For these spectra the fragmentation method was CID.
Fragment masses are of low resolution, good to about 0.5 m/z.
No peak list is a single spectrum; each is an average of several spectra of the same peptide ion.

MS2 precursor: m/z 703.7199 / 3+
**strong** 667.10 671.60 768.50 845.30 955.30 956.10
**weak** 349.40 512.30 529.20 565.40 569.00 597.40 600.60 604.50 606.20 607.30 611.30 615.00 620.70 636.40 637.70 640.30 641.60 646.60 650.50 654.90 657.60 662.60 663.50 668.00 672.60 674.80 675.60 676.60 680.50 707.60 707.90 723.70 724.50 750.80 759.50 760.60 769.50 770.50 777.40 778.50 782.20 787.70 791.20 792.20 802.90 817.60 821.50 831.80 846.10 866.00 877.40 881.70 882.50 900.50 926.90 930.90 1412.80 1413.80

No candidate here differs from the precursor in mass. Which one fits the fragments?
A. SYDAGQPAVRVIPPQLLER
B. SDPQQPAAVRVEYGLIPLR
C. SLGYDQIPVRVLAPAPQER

Answer: C

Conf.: 99%
Peak labels: y17^2 at 955.30; y12^2 at 667.10; y7 at 768.50; y15^2 at 845.30; b12^2 at 671.60; b11^2 at 615.00; y7+i at 769.50; y14^2 at 787.70; y13^2 at 723.70; y16^2 at 926.90; y4 at 529.20; b7 at 777.40; a6 at 636.40; b7-18 at 759.50; y8 at 881.70; b10^2 at 565.40; b7+i at 778.50; y10^2 at 569.00; b15^2 at 791.20; y4-17 at 512.30; b13 at 1412.80; b7-18+i at 760.60; b13+i at 1413.80